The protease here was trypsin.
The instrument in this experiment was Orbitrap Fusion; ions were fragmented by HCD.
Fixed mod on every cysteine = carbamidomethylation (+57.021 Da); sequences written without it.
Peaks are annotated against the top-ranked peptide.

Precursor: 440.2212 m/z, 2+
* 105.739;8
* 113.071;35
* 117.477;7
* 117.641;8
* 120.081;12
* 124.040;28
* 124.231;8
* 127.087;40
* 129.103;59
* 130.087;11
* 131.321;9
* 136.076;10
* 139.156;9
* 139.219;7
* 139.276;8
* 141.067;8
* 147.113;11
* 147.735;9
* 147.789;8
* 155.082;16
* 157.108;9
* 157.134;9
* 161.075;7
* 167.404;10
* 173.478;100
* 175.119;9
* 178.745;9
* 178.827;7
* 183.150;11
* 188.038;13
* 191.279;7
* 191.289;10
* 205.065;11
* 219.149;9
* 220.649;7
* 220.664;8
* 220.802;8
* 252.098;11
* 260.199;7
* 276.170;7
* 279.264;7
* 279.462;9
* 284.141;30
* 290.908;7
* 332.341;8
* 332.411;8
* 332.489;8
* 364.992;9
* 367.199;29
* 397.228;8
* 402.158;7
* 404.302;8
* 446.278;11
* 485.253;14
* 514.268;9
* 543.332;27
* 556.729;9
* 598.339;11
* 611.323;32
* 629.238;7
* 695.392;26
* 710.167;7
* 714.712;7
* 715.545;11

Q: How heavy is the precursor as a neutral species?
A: From (m/z − 1.00728) × 2 we get 878.428 Da.

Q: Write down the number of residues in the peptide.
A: 8 amino acid residues.

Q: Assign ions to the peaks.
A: 367.199 y3, 514.268 y4, 611.323 y5, 155.082 b2, 252.098 b3-17, 127.087 a2, 120.081 Imm-F, 136.076 Imm-Y

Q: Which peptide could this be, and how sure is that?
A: GPNPFKGY - 95%

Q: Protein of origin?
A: Heterodisulfide reductase, iron-sulfur-binding subunit, putative (DVU_0849, Q72DT0), residues 751 to 758.

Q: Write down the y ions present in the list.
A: y3, y4 and y5.

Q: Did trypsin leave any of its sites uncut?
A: 1; cleavage was missed after K6.

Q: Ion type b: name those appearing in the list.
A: b2.